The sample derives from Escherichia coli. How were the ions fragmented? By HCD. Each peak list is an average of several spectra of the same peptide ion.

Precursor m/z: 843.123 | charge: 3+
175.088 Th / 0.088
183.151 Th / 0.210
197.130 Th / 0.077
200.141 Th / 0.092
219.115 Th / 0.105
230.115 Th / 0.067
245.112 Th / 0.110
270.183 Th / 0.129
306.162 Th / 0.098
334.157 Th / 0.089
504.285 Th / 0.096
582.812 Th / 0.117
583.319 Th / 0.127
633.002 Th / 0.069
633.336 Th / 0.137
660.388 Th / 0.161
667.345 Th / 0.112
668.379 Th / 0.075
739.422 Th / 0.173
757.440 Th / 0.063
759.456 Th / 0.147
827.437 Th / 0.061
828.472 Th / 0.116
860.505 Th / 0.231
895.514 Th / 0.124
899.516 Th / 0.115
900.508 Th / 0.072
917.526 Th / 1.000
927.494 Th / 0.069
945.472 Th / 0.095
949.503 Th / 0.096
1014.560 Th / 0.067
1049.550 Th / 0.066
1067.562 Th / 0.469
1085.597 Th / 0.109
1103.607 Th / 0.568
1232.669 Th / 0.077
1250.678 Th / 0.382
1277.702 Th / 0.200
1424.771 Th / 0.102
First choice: VGLMGPLAGVGDPIFWGTVRPVFAA (confidence 0.99)
PTMs: none
Chemical formula: C120H183N29O29S
Monoisotopic mass: 2526.3457 Da
Intensity explained: 73%
Bond coverage: 12 of 24
Residues the ladder does not order: V1-L3, M4-L7, G9-V10, G11-D12, P13-I14, P21-A25
Peak labels:
504.285 → y5
660.388 → y6 +R
759.456 → y7 +V
860.505 → y8 +T
917.526 → y9 +G
1103.607 → y10 +W
1250.678 → y11 +F
270.183 → b3 +VGL
668.379 → b7
739.422 → b8 +A
895.514 → b10 +GV
1067.562 → b12 +GD
1277.702 → b14 +PI
1424.771 → b15 +F
899.516 → y9-H2O
900.508 → y9-NH3
1085.597 → y10-H2O
1232.669 → y11-H2O
1049.550 → b12-H2O
197.130 → PV internal
219.115 → FA internal
306.162 → FW-CO internal
334.157 → FW internal